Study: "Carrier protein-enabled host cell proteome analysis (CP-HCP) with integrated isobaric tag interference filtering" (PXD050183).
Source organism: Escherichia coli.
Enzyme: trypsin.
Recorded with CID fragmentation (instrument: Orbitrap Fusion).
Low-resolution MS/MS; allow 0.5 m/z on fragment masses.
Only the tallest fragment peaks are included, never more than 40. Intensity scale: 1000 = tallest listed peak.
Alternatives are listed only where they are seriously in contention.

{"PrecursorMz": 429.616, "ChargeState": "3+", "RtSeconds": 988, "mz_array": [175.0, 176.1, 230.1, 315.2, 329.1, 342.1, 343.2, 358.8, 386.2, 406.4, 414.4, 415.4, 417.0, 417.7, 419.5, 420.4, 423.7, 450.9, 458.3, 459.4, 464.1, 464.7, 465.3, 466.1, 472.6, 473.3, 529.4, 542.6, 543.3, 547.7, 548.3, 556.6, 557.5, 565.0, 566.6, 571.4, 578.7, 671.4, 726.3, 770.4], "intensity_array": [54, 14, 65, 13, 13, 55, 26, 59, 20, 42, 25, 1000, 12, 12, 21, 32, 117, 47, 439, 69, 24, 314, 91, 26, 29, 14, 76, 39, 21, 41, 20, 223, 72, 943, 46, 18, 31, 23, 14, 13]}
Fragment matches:
- y1+ +R, 175.0
- y4++ +K[+229.1629]PS, 358.8
- y5++ +I, 415.4
- y6++ +D, 472.6
- b2+ +[+229.1629]-ID, 458.3
- b4++ +IK[+229.1629], 464.7
- b6++ +PS, 556.6
- y3-NH3+, 342.1
- a3+, 543.3
- precursor-H2O+++, 423.7
- b2+ M+1, 459.4
Candidate: [+229.1629]-IDIK[+229.1629]PSR, very likely, 95%
Formula: C52[13C]8H105N13[15N]2O15
Share of listed intensity explained: 56%
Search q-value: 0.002
From protein: Alpha-galactosidase (melA, P06720)
Order taken from the database: P5-S6